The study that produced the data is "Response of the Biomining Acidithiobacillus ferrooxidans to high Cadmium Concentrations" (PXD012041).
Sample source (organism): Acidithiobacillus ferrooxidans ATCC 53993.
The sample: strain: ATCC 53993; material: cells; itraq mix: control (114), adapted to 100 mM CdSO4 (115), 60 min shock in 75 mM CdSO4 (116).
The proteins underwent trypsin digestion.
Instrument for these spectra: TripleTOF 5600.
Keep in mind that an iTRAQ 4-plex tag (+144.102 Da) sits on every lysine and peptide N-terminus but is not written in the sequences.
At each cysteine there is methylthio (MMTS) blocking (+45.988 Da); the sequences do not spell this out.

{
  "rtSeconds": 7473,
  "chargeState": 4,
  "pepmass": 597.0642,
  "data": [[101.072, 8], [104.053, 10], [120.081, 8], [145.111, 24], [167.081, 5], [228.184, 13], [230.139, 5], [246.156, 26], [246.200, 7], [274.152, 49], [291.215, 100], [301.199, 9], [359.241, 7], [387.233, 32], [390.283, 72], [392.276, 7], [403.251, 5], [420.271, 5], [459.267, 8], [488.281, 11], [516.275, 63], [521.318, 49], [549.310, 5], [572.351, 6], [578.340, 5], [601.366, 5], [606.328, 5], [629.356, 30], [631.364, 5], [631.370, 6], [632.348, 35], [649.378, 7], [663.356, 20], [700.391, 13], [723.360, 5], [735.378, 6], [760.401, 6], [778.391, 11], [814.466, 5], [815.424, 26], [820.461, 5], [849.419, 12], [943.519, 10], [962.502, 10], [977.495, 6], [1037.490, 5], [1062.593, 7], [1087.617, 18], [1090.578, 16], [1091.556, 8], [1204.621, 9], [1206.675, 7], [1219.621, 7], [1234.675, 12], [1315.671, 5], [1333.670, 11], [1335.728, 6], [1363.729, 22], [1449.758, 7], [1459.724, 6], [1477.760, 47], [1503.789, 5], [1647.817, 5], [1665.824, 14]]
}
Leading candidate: EIELADKFENMGAQMVK, near certain, 99%
Modifications: only the fixed ones; Chemical formula: C96[13C]9H173N24[15N]3O31S2; Theoretical neutral mass: 2384.2445 Da; Error: -7.0 ppm; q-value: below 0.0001; Protein match: Chaperonin GroEL (groEL, B5EN19); Position in protein: 59-75; Organism: Acidithiobacillus ferrooxidans; Order not shown by the fragments: M11-G12
Fragment matches:
m/z 291.215: y1
m/z 390.283: y2
m/z 521.318: y3
m/z 649.378: y4
m/z 274.152: b1
m/z 387.233: b2
m/z 516.275: b3
m/z 629.356: b4
m/z 700.391: b5
m/z 815.424: b6
m/z 1087.617: b7
m/z 1234.675: b8
m/z 1363.729: b9
m/z 1477.760: b10
m/z 1665.824: b12
m/z 631.370: y4-H2O
m/z 632.348: y4-NH3
m/z 760.401: y6-NH3
m/z 1647.817: b12-H2O
m/z 246.156: a1
m/z 359.241: a2
m/z 488.281: a3
m/z 601.366: a4
m/z 1335.728: a9
m/z 392.276: KF-CO internal
m/z 420.271: KF internal
m/z 459.267: ADK internal
m/z 549.310: KFE internal
m/z 572.351: LADK internal
m/z 663.356: KFEN internal
m/z 101.072: imm(Q)
m/z 104.053: imm(M)
m/z 120.081: imm(F)